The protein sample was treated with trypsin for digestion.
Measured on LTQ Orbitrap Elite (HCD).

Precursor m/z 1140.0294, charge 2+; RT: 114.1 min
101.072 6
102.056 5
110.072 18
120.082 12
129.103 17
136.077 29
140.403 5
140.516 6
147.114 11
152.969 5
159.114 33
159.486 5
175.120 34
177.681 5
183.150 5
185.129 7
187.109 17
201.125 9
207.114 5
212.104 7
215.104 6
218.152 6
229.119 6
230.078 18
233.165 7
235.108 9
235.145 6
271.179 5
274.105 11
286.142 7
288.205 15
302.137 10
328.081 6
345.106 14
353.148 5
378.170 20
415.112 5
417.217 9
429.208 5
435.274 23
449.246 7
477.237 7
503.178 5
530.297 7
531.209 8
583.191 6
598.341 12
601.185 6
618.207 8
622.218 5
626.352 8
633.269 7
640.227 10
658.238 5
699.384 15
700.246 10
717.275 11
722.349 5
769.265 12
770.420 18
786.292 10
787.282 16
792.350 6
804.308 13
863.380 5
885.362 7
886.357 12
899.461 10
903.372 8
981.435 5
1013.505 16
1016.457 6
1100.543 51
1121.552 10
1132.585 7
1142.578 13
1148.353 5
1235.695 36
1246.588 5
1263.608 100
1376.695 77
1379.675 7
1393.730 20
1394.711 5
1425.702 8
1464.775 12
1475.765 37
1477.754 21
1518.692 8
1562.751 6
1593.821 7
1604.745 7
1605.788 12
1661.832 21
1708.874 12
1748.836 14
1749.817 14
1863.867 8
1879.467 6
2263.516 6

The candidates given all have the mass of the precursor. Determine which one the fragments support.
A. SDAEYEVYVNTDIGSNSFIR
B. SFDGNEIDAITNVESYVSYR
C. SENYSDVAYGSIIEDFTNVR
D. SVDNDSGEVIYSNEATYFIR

D - SVDNDSGEVIYSNEATYFIR. Compare the matched b and y ions: 4 for A, 2 for B, 1 for C and 21 for D.

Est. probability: 0.99
Annotated peaks: immonium E = 102.056, immonium F = 120.082, immonium Y = 136.077, a2 = 159.114, y1 = 175.120, b2 = 187.109, internal EV-CO = 201.125, internal VD = 215.104, internal EV = 229.119, internal DN = 230.078, y2-NH3 = 271.179, internal SGE = 274.105, internal GEV = 286.142, y2 = 288.205, b3 = 302.137, internal DND = 345.106, y3 = 435.274, b5 = 531.209, y4 = 598.341, b7-NH3 = 658.238, y5 = 699.384, y6 = 770.420, b8-H2O = 786.292, b8-NH3 = 787.282, b8 = 804.308, b9-H2O = 885.362, b9-NH3 = 886.357, y7 = 899.461, b9 = 903.372, y8 = 1013.505, b10 = 1016.457, y9 = 1100.543, y10-NH3 = 1246.588, y10 = 1263.608, y11 = 1376.695, y12 = 1475.765, y14 = 1661.832, y15 = 1748.836, y16 = 1863.867